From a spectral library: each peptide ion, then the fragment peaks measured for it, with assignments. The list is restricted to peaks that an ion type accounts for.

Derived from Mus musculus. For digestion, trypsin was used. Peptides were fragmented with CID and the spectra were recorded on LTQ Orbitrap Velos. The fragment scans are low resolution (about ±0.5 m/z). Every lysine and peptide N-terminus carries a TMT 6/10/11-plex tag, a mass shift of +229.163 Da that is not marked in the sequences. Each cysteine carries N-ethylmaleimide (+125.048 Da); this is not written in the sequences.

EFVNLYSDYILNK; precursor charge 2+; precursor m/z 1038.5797
[
376.33 = 548 y1
490.28 = 534 y2
603.46 = 919 y3
719.44 = 1000 b4
832.49 = 583 b5
879.60 = 796 y5
994.59 = 534 y6
995.64 = 644 b6
1029.93 = 516 prec-H2O++
1081.69 = 463 y7
1082.54 = 598 b7
1244.66 = 579 y8
]
Conf.: very strong

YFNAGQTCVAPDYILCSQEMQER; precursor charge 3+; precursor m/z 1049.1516
[
432.30 = 115 y3
563.18 = 199 y4
692.34 = 186 y5
725.33 = 87 b4
820.39 = 124 y6 or y12++
869.11 = 649 y13++
893.28 = 317 b13++ or b6-NH3
904.66 = 301 y14++
907.38 = 214 y7
908.32 = 145 y7 isotope
910.46 = 143 b6
911.41 = 102 b6 isotope
949.73 = 451 b14++
1011.43 = 144 b7
1118.62 = 134 y17++
1135.42 = 575 y8
1136.46 = 358 y8 isotope
1222.42 = 91 b8-NH3
1239.50 = 108 b8
1248.39 = 350 y9
1249.45 = 296 y9 isotope
1292.32 = 568 b19++
1338.56 = 408 b9
1339.53 = 416 b9 isotope
1361.50 = 91 y10
1362.67 = 93 y10 isotope
1409.58 = 1000 b10
1410.58 = 897 b10 isotope
1421.94 = 157 b21++
1486.46 = 412 b22++
1736.61 = 196 y13
]
Conf.: very strong

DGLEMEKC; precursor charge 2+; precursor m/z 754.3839
[
345.16 = 323 b1
374.31 = 37 a2
402.22 = 134 b2
487.23 = 165 a3
515.33 = 247 b3
604.30 = 543 y2
605.32 = 50 y2 isotope
616.36 = 45 a4
631.34 = 1000 b7++
644.33 = 567 b4
645.42 = 61 b4 isotope
733.24 = 260 y3
745.43 = 306 prec-H2O++
747.29 = 38 a5
775.44 = 170 b5
864.41 = 601 y4
865.44 = 109 y4 isotope
876.43 = 73 a6
904.41 = 479 b6
905.41 = 54 b6 isotope
975.46 = 46 y5-H2O
993.42 = 368 y5
994.45 = 54 y5 isotope
1106.53 = 149 y6
1107.53 = 68 y6 isotope
1163.50 = 674 y7
1164.55 = 134 y7 isotope
]
Conf.: very strong